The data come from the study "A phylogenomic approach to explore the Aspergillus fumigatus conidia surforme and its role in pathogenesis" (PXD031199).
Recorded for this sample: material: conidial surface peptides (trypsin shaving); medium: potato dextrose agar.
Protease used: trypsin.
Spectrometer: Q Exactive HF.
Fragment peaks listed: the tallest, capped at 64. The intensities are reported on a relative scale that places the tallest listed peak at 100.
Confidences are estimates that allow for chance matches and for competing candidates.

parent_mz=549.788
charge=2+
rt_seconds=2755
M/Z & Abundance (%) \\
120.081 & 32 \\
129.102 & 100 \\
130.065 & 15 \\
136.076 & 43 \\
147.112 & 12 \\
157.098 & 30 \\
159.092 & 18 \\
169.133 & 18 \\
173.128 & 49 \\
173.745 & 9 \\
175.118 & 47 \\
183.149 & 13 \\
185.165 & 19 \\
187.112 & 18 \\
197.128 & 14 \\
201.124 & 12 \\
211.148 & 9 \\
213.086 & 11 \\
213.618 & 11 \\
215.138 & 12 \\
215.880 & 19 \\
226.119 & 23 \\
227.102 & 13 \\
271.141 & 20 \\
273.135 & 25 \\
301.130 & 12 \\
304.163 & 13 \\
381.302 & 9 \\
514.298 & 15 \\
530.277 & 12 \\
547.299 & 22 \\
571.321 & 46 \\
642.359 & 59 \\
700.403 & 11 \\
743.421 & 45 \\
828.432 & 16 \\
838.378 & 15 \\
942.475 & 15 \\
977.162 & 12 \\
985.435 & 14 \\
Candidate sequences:
1. GVNWAGPIER | almost certain
Modified residues: none | Molecular formula: C49H75N15O14 | Matched intensity: 48% | Bond coverage: 7 of 9 | Source protein: Glycosyl hydrolase, putative (AFUA_2G00680, Q4WIT8) | Location: 346-355 | Neutral mass: 1097.561 Da | Specificity: one end was not made by the enzyme | Stretches of unproven order: G1-V2, P7-I8
Fragment assignments: a2 = 129.102, y6 = 642.359, y1 = 175.118, y5 = 571.321, b2 = 157.098, internal NW-CO = 273.135, internal AGP = 226.119, b3 = 271.141, imm W = 159.092, y7 = 828.432, y8 = 942.475, y4 = 514.298, y2 = 304.163, internal NW = 301.130